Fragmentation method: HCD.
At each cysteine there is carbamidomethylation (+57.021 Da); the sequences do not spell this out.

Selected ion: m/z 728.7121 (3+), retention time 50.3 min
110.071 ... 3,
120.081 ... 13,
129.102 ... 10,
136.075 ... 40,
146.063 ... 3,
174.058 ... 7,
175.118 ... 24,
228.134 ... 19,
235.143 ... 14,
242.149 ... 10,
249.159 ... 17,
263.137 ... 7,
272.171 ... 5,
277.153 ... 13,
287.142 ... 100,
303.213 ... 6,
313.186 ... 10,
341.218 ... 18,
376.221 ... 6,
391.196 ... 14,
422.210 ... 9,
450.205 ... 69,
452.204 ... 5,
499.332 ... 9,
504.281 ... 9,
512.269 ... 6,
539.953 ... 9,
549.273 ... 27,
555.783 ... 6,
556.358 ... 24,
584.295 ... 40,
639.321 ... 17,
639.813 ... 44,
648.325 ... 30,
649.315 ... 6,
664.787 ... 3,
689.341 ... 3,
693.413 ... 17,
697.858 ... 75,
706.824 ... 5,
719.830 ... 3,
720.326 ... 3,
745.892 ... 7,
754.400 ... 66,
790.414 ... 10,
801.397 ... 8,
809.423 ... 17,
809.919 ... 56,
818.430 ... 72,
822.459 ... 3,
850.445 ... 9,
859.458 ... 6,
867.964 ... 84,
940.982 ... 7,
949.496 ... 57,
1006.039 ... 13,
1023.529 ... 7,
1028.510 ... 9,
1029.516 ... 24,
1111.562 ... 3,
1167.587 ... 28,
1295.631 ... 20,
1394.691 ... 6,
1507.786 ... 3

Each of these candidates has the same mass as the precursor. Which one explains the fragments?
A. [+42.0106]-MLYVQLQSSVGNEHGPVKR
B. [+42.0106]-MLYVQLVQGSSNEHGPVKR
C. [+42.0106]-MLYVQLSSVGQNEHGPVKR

B = [+42.0106]-MLYVQLVQGSSNEHGPVKR. b and y ions that find a matching peak: 19 for A, 25 for B and 19 for C.

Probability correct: 99%
Annotation:
110.071: Imm-H
136.075: Imm-Y
146.063: a1
174.058: b1
175.118: y1
228.134: int. VQ
235.143: int. YV-CO
242.149: int. QL
249.159: int. LY-CO
263.137: int. YV
277.153: int. LY
287.142: b2
303.213: y2
341.218: int. VQL
376.221: int. LYV
391.196: int. YVQ
422.210: a3
450.205: b3
499.332: y4
504.281: int. LYVQ
512.269: y9^2+
549.273: b4
555.783: y10^2+
556.358: y5
584.295: y11^2+
639.321: y12-H2O^2+
639.813: y12-NH3^2+
648.325: y12^2+
689.341: y13-NH3^2+
693.413: y6
697.858: y13^2+
745.892: y14-NH3^2+
754.400: y14^2+
790.414: b6
809.423: y15-H2O^2+
809.919: y15-NH3^2+
818.430: y15^2+
822.459: y7
859.458: y16-NH3^2+
867.964: y16^2+
940.982: y17-NH3^2+
949.496: y17^2+
1006.039: y18^2+
1023.529: y9
1167.587: y11
1295.631: y12
1507.786: y14